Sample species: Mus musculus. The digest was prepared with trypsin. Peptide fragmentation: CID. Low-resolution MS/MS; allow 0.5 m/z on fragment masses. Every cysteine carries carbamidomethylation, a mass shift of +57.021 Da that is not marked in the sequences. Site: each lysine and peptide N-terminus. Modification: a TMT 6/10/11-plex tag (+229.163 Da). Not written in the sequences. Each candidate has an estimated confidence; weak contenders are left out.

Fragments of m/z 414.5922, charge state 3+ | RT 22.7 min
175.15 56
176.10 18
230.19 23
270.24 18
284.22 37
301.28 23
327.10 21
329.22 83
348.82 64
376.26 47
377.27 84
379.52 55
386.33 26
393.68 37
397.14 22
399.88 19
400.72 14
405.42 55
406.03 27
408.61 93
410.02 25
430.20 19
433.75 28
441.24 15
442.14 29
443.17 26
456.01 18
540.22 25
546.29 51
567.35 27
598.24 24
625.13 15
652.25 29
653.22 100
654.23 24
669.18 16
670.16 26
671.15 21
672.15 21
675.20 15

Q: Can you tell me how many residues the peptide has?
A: Residues: 7.

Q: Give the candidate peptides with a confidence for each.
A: TVHEGLK, 99%

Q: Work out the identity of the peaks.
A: 376.26 y1 | 546.29 y3 | 430.20 b2 | 567.35 b3 | 284.22 b3^2+ | 348.82 b4^2+ | 377.27 b5^2+ | 433.75 b6^2+ | 408.61 precursor-H2O^3+

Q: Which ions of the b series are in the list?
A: b2, b3, b4, b5 and b6.

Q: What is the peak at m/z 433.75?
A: What appears at m/z 433.75 is b6^2+, namely the first 6 residues (TVHEGL), charge 2+.